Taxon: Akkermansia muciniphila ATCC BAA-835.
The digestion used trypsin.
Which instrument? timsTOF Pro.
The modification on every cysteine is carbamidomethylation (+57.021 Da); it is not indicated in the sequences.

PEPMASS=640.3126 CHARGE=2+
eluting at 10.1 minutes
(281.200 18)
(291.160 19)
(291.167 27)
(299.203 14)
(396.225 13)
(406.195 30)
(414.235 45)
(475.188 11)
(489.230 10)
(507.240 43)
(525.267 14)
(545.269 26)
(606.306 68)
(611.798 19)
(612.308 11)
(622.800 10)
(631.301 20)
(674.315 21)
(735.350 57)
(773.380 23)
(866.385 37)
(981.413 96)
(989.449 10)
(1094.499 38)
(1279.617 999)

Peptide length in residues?
12 residues long.

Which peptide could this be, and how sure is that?
GKIDMEVTDSGK 0.99

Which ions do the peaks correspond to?
281.200 → b3-H2O
291.167 → y3
299.203 → b3
396.225 → b4-H2O
406.195 → y4
414.235 → b4
489.230 → y5-H2O
507.240 → y5
545.269 → b5
606.306 → y6
611.798 → y11++
631.301 → p-H2O++
674.315 → b6
735.350 → y7
773.380 → b7
866.385 → y8
981.413 → y9
989.449 → b9
1094.499 → y10
1279.617 → p

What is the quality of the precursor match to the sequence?
The error is -1.5 ppm relative to the theoretical m/z of 640.3136.